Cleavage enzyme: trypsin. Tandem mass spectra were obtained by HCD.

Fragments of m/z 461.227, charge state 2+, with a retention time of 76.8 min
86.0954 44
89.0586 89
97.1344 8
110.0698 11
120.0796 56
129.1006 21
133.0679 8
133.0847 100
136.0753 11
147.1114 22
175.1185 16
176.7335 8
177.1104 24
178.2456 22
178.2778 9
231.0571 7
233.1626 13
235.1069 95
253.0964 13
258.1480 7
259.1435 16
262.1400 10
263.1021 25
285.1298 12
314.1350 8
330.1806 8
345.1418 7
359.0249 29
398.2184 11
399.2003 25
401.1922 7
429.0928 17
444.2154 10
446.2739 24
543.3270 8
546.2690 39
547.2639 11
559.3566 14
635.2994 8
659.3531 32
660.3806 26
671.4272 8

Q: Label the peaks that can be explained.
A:
86.0954  Imm-L/I
110.0698  Imm-H
120.0796  Imm-F
147.1114  y1
235.1069  a2
262.1400  y2
263.1021  b2
330.1806  y5^2+
398.2184  internal LFH
399.2003  y3
546.2690  y4
659.3531  y5

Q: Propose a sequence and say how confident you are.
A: DFLFHDK - 98%

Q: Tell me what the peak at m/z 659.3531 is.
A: The signal at m/z 659.3531 is annotated y5: the last 5 residues (LFHDK), charge 1+.

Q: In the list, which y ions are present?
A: y1, y2, y3, y4 and y5.